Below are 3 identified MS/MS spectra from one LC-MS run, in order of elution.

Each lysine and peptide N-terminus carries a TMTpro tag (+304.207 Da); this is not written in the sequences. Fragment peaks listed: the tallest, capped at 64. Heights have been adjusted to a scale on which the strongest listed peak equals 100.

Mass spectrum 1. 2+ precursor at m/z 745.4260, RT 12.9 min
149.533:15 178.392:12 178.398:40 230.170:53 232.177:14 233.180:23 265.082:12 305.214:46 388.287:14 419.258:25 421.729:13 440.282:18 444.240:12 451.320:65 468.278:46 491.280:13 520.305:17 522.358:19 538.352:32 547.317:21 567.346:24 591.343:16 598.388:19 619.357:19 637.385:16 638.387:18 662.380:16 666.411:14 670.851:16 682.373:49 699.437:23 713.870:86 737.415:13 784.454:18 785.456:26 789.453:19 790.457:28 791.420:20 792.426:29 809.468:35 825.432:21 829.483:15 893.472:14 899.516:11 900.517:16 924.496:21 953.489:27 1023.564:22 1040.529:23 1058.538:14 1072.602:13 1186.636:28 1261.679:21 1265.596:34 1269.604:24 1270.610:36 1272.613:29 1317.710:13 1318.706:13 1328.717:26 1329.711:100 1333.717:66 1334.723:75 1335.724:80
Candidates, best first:
  NTAAETFK (0.90)
Molecular formula: C54[13C]14H110N12[15N]4O20
Assigned peaks:
149.533 15 ?
178.392 12 ?
178.398 40 ?
230.170 53 ?
232.177 14 ?
233.180 23 ?
265.082 12 ?
305.214 46 intact tag
388.287 14 ?
419.258 25 b1
421.729 13 ?
440.282 18 ?
444.240 12 ?
451.320 65 y1
468.278 46 ?
491.280 13 ?
520.305 17 b2
522.358 19 ?
538.352 32 ?
547.317 21 ?
567.346 24 ?
591.343 16 b3
598.388 19 y2
619.357 19 ?
637.385 16 ?
638.387 18 ?
662.380 16 b4
666.411 14 ?
670.851 16 ?
682.373 49 ?
699.437 23 y3
713.870 86 ?
737.415 13 ?
784.454 18 ?
785.456 26 ?
789.453 19 ?
790.457 28 ?
791.420 20 b5
792.426 29 ?
809.468 35 ?
825.432 21 ?
829.483 15 ?
893.472 14 ?
899.516 11 y5
900.517 16 ?
924.496 21 ?
953.489 27 ?
1023.564 22 ?
1040.529 23 ?
1058.538 14 ?
1072.602 13 ?
1186.636 28 ?
1261.679 21 ?
1265.596 34 ?
1269.604 24 ?
1270.610 36 ?
1272.613 29 ?
1317.710 13 ?
1318.706 13 ?
1328.717 26 ?
1329.711 100 ?
1333.717 66 ?
1334.723 75 ?
1335.724 80 ?

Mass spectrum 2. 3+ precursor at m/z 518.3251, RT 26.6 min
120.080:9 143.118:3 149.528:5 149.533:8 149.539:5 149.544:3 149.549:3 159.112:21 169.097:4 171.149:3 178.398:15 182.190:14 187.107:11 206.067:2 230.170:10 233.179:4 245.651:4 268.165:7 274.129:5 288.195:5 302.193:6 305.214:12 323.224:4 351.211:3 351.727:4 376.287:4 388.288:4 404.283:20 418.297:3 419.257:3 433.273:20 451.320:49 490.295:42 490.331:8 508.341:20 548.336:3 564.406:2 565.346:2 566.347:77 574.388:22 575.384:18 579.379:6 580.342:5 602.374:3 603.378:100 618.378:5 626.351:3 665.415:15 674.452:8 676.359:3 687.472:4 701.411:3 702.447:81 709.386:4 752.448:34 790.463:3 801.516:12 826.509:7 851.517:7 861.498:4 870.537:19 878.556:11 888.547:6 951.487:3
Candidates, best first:
  QGLVVSVDK (0.99)
Molecular formula: C57[13C]14H123N13[15N]4O20
Assigned peaks:
120.080 9 ?
143.118 3 ?
149.528 5 ?
149.533 8 ?
149.539 5 ?
149.544 3 ?
149.549 3 ?
159.112 21 internal VS-CO
169.097 4 internal VS-H2O
171.149 3 ?
178.398 15 ?
182.190 14 ?
187.107 11 internal VS
206.067 2 ?
230.170 10 ?
233.179 4 ?
245.651 4 ?
268.165 7 ?
274.129 5 ?
288.195 5 ?
302.193 6 ?
305.214 12 intact tag
323.224 4 ?
351.211 3 ?
351.727 4 ?
376.287 4 ?
388.288 4 ?
404.283 20 ?
418.297 3 ?
419.257 3 ?
433.273 20 b1
451.320 49 y1
490.295 42 b2
490.331 8 ?
508.341 20 ?
548.336 3 y2-H2O
564.406 2 ?
565.346 2 ?
566.347 77 y2
574.388 22 ?
575.384 18 a3
579.379 6 ?
580.342 5 ?
602.374 3 ?
603.378 100 b3
618.378 5 ?
626.351 3 ?
665.415 15 y3
674.452 8 a4
676.359 3 ?
687.472 4 ?
701.411 3 ?
702.447 81 b4
709.386 4 ?
752.448 34 y4
790.463 3 ?
801.516 12 b5
826.509 7 ?
851.517 7 y5
861.498 4 ?
870.537 19 b6-H2O
878.556 11 ?
888.547 6 b6
951.487 3 ?

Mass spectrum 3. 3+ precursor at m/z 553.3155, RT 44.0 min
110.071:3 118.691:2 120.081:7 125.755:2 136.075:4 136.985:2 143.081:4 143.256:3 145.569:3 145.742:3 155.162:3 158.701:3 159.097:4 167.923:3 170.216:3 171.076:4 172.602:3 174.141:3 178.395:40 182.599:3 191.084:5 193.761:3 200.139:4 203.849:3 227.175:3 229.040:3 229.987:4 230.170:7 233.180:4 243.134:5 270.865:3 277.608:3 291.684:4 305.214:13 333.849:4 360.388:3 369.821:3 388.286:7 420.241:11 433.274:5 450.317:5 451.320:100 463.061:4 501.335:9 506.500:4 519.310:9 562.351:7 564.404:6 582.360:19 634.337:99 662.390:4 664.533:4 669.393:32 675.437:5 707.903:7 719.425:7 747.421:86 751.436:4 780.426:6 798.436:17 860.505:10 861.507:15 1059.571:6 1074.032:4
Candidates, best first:
  DVDLIESMK (0.99)
Molecular formula: C60[13C]14H126N12[15N]4O23S
Assigned peaks:
110.071 3 ?
118.691 2 ?
120.081 7 ?
125.755 2 ?
136.075 4 ?
136.985 2 ?
143.081 4 ?
143.256 3 ?
145.569 3 ?
145.742 3 ?
155.162 3 ?
158.701 3 ?
159.097 4 ?
167.923 3 ?
170.216 3 ?
171.076 4 ?
172.602 3 ?
174.141 3 ?
178.395 40 ?
182.599 3 ?
191.084 5 ?
193.761 3 ?
200.139 4 ?
203.849 3 ?
227.175 3 internal LI
229.040 3 ?
229.987 4 ?
230.170 7 ?
233.180 4 ?
243.134 5 internal IE
270.865 3 ?
277.608 3 ?
291.684 4 y2++
305.214 13 intact tag
333.849 4 ?
360.388 3 ?
369.821 3 ?
388.286 7 ?
420.241 11 b1
433.274 5 ?
450.317 5 ?
451.320 100 y1
463.061 4 ?
501.335 9 ?
506.500 4 ?
519.310 9 b2
562.351 7 ?
564.404 6 ?
582.360 19 y2
634.337 99 b3
662.390 4 ?
664.533 4 ?
669.393 32 y3
675.437 5 ?
707.903 7 ?
719.425 7 a4
747.421 86 b4
751.436 4 ?
780.426 6 y4-H2O
798.436 17 y4
860.505 10 b5
861.507 15 ?
1059.571 6 ?
1074.032 4 ?

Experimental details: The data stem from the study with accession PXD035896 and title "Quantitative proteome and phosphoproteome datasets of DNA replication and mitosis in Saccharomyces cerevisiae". Material from Saccharomyces cerevisiae was analysed. The proteins had been digested by trypsin. Which fragmentation method? HCD.